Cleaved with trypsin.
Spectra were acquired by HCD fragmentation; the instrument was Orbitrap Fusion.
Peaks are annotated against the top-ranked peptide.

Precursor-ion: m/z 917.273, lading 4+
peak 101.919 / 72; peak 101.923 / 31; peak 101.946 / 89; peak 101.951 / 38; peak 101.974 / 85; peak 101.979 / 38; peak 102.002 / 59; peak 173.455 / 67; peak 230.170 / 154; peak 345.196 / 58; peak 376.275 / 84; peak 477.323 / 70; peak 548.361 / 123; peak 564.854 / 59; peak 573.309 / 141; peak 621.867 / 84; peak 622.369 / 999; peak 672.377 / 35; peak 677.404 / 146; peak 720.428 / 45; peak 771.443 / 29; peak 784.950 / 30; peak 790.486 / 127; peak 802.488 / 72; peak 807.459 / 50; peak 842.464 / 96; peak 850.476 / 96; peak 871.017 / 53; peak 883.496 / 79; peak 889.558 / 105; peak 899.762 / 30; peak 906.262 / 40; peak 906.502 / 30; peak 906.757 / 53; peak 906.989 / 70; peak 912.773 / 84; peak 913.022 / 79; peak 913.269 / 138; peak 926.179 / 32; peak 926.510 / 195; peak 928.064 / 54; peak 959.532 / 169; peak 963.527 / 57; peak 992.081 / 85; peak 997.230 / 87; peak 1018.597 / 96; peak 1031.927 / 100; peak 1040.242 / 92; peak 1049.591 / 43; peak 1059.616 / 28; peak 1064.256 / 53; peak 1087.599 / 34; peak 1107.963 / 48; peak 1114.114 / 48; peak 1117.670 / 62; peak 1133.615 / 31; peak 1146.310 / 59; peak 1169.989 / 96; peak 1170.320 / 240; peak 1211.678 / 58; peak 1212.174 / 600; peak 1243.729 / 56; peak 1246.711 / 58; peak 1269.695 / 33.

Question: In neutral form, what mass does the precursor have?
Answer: The m/z less the proton mass (1.00728), all multiplied by 4, is 3665.063 Da.

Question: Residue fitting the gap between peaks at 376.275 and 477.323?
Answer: That is a gap of 101.048, so it matches threonine (T) (residue mass 101.048).

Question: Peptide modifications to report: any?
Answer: Yes. Reportable: a TMT 6/10/11-plex tag on the N-terminus, a TMT 6/10/11-plex tag on K6, a TMT 6/10/11-plex tag on K15 and a TMT 6/10/11-plex tag on K24.

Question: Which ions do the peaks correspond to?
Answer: cleaved tag (230.170), b1 (345.196), y1 (376.275), y2 (477.323), y3 (548.361), b6^2+ (564.854), b3 (573.309), b7^2+ (622.369), b4 (672.377), y4 (677.404), b9^2+ (720.428), b5 (771.443), b10^2+ (784.950), y5 (790.486), y10^2+ (802.488), b15^3+ (807.459), b11^2+ (842.464), b16^3+ (850.476), y11^2+ (871.017), b17^3+ (883.496), y6 (889.558), b12^2+ (906.989), prec-H2O^4+ (912.773), prec-NH3^4+ (913.022), prec-NH3^4+ M+1 (913.269), b18^3+ (926.510), b19^3+ (959.532), b13^2+ (963.527), y13^2+ (992.081), b20^3+ (997.230), y7 (1018.597), y21^3+ (1031.927), b21^3+ (1040.242), y14^2+ (1049.591), y23^3+ (1107.963), y15^2+ (1114.114), y8 (1117.670), y17^2+ (1212.174), b7 (1243.729), y9 (1246.711), y18^2+ (1269.695)

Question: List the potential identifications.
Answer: (tmt)-DIDVVK(tmt)DPVEDELHK(tmt)EVEVIEATK(tmt)
Confidence: confident, 99%

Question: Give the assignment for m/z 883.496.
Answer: The peak at m/z 883.496 is b17^3+: the first 17 residues (DIDVVKDPVEDELHKEV), charge 3+.

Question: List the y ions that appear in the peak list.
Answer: y1, y2, y3, y4, y5, y6, y7, y8, y9, y10, y11, y13, y14, y15, y17, y18, y21 and y23.

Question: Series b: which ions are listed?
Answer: b1, b3, b4, b5, b6, b7, b9, b10, b11, b12, b13, b15, b16, b17, b18, b19, b20 and b21.

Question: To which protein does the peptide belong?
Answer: Tektin-2 (TEKT2, Q9UIF3), residues 125 to 148.